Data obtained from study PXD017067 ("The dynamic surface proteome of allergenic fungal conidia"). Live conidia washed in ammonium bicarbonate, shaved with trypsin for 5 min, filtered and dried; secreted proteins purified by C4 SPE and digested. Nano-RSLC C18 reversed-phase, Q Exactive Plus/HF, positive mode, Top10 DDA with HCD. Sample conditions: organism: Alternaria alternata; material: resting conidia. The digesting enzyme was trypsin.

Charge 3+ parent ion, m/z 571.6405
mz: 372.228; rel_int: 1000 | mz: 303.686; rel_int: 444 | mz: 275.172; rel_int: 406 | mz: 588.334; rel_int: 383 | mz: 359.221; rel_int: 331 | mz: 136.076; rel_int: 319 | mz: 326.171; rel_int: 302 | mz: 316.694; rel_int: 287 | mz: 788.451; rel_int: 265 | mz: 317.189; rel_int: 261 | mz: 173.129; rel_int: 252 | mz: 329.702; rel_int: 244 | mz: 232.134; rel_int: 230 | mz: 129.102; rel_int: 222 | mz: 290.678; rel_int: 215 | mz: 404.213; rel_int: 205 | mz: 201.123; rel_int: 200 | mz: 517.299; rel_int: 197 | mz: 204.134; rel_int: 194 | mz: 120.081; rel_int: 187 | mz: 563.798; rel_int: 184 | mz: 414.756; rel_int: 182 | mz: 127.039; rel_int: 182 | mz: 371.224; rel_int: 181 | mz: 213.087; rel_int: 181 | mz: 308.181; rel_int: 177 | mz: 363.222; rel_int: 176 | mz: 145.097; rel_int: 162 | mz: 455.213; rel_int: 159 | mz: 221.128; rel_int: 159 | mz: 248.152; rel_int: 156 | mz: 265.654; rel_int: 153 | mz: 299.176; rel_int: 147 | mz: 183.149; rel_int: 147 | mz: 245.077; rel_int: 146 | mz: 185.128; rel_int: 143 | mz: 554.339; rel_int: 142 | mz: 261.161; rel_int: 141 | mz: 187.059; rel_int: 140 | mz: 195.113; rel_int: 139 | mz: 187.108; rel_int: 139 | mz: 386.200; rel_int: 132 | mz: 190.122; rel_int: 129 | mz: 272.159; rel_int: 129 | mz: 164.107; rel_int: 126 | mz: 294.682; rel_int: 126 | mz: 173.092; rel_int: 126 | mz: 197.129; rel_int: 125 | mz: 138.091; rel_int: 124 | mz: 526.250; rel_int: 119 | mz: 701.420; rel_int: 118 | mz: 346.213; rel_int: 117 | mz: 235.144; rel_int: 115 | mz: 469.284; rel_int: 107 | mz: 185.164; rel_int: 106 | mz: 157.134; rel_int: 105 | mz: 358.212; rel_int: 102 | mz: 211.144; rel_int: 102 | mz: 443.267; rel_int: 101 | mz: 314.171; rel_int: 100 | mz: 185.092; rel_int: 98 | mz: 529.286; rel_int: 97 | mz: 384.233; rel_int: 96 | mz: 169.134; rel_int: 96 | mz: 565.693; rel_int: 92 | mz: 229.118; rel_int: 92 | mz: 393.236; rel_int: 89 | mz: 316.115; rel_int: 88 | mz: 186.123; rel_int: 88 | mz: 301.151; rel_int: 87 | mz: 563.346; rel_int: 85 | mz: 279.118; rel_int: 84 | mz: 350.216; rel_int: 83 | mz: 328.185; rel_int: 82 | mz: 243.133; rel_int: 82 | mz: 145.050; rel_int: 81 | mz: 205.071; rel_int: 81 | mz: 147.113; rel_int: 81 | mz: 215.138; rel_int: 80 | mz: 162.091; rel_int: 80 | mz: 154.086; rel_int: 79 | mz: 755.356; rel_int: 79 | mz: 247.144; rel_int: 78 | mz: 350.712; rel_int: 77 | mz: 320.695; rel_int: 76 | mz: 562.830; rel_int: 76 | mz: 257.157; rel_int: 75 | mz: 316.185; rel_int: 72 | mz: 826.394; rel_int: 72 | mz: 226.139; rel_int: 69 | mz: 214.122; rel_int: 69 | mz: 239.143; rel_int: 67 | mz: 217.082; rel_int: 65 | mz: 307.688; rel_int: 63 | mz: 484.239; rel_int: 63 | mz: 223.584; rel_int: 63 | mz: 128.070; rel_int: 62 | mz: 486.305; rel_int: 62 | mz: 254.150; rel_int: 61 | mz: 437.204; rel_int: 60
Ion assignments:
147.113,y1 +K
204.134,y2 +G
275.172,y3 +A
138.091,y3²⁺
404.213,y4 +E
517.299,y5 +I
588.334,y6 +A
701.420,y7 +L
788.451,y8 +S
173.092,b2 +TA
301.151,b3 +Q
755.356,b7
826.394,b8 +A
129.102,y1-H2O
186.123,y2-H2O
187.108,y2-NH3
386.200,y4-H2O
145.097,a2
Interpretation: TAQPLDEAVSLAIEAGK
Confidence: firm
Modifications: none; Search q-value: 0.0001; Source protein: Elongation factor 2 (AA0117_g10212, A0A177DKK1); Location: 589-605; Neutral mass: 1711.900 Da